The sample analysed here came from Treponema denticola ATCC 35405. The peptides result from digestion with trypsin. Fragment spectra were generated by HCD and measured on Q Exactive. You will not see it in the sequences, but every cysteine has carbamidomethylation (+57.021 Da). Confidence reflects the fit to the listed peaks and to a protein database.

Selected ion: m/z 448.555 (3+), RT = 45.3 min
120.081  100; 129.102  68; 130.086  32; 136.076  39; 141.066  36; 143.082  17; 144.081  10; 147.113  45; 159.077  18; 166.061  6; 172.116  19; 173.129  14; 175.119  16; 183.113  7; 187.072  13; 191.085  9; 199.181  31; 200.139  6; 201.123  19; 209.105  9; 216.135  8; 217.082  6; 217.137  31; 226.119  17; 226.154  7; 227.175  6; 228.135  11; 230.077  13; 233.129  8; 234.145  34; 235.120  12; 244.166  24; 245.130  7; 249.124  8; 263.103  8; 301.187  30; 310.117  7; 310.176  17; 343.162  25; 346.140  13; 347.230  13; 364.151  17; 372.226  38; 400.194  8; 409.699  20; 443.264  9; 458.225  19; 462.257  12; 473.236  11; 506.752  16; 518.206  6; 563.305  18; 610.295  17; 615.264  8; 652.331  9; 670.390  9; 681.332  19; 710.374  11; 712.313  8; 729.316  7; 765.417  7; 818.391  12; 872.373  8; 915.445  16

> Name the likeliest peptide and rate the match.
ISMPPHAHGDGPK
P(correct): 99%

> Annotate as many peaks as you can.
129.102 is y1-18; 147.113 is y1; 130.086 is y1-17; 301.187 is y3; 244.166 is y2; 409.699 is y8^2; 681.332 is y7; 458.225 is y9^2; 201.123 is b2; 610.295 is y6; 506.752 is y10^2; 915.445 is y9; 173.129 is a2; 230.077 is GDG internal; 818.391 is y8; 473.236 is y5; 615.264 is PHAHGD internal; 226.154 is y2-18; 183.113 is b2-18; 310.117 is HGD internal

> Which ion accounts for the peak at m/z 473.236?
The peak at m/z 473.236 belongs to y5, i.e. the last 5 residues (GDGPK), charge 1+.

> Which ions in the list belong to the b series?
b2.

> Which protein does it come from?
Outer membrane hemin-binding protein A (TDE_2056, Q73L10), residues 155 to 167.

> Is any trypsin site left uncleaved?
Zero missed sites.